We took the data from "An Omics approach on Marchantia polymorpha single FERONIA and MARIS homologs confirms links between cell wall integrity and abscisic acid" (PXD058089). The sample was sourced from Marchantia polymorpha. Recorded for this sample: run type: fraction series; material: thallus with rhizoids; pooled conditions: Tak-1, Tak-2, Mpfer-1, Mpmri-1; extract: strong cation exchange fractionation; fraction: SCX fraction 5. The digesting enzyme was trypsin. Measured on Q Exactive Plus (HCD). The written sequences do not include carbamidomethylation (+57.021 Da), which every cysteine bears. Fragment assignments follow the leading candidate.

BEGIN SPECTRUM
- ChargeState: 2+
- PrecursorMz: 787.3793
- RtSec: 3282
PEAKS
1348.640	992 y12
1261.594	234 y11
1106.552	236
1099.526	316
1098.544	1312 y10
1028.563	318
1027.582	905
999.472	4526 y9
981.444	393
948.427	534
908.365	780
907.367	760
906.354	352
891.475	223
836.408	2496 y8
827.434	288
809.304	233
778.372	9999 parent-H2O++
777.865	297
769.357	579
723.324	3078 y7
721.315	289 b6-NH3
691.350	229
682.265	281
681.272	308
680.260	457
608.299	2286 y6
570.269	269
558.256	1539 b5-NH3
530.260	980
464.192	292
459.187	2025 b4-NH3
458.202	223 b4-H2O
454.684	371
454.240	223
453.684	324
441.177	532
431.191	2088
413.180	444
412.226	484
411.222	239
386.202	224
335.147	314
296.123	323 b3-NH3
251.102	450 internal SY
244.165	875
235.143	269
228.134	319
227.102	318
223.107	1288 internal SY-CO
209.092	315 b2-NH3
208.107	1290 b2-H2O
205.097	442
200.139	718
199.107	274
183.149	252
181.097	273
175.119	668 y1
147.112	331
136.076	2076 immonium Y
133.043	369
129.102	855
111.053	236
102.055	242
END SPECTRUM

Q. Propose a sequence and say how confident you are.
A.
- QPSYVYIN[Deamidated]STGTSR (confidence 0.99)

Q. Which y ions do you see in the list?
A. y1, y6, y7, y8, y9, y10, y11 and y12.

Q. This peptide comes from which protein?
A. ATP-dependent Clp protease proteolytic subunit (AXG93_1433s1320, A0A176WA01), residues 156 to 169.

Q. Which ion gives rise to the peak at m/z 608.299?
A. m/z 608.299 is identified as y6, representing the last 6 residues (STGTSR), charge 1+.

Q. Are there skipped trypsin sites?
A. There are none.